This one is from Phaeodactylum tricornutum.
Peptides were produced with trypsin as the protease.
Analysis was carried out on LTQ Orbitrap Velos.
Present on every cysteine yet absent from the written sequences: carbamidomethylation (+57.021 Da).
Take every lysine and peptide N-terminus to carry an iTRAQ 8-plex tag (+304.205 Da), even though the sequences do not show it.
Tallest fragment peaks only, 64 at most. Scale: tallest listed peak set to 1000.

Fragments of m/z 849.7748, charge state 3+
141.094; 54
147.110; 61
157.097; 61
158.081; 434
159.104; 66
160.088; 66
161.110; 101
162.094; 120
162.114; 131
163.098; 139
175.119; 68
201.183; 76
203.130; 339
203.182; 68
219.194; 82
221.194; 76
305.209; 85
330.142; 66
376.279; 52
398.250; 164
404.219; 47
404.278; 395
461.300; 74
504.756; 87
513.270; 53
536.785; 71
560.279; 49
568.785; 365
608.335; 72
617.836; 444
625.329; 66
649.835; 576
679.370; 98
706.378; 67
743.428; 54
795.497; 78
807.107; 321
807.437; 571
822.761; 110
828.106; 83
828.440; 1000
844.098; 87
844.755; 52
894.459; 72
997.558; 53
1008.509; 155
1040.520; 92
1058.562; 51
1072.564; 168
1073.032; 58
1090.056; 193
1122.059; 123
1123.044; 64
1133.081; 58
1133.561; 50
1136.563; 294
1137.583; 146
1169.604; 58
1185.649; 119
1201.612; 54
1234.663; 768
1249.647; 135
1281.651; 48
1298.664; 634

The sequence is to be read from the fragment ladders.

For precursor m/z 849.7748 and charge 3+: neutral mass 2546.303 Da.

y fragments, read from the C-terminus, starting with one water and one proton (19.018):
y1 175.119: +156.101 = R
y(n) 795.497: +620.378 = residues not identified by this step
y(n) 997.558: +202.061 = a gap that fits A + M, or D + S (order open)
y(n) 1201.612: +204.054 = a gap that fits G + M(+15.99) (order open)
y(n) 1298.664: +97.052 = P
Whole peptide (MH+) minus the last y ion: 1248.65 = residues not identified by this step

In the b series, reading runs from the N-terminus and begins at a proton (1.007):
b1 404.278: +403.271 = V with the terminal +304.21
b2 461.300: +57.022 = G
b3 608.335: +147.035 = M(+15.99)
b4 679.370: +71.035 = A
b5 807.437: +128.067 = Q
b6 894.459: +87.022 = S
b7 1008.509: +114.050 = N
b8 1136.563: +128.054 = Q
b9 1249.647: +113.084 = L/I

Putting the steps together: VGM[Oxidation]AQSNQLP<gap 204.054><gap 202.061><gap 620.378>R. This is not a full sequence. L is written for L/I.

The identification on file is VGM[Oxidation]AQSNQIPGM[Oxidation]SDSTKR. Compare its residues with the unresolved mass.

Gap 204.054 -> GM[Oxidation] (204.057)
Gap 202.061 -> SD (202.059)
Gap 620.378 -> STK[iTRAQ8plex] (620.380)
Whole peptide: calculated 2546.304 Da, measured 2546.303.

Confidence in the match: confident, 99%
Fragment annotation:
- 175.119: y1
- 795.497: y4
- 398.250: y4++
- 997.558: y6
- 1201.612: y8
- 1298.664: y9
- 649.835: y9++
- 706.378: y10++
- 404.278: b1
- 461.300: b2
- 608.335: b3
- 679.370: b4
- 807.437: b5
- 894.459: b6
- 1008.509: b7
- 1136.563: b8
- 1249.647: b9
- 1234.663: y9-CH4SO
- 1281.651: y9-NH3
- 617.836: y9-CH4SO++
- 743.428: b5-CH4SO
- 1072.564: b8-CH4SO
- 1185.649: b9-CH4SO
- 376.279: a1
- 828.440: precursor-CH4SO+++
- 844.098: precursor-NH3+++
- 330.142: int(QSN)
- 305.209: whole tag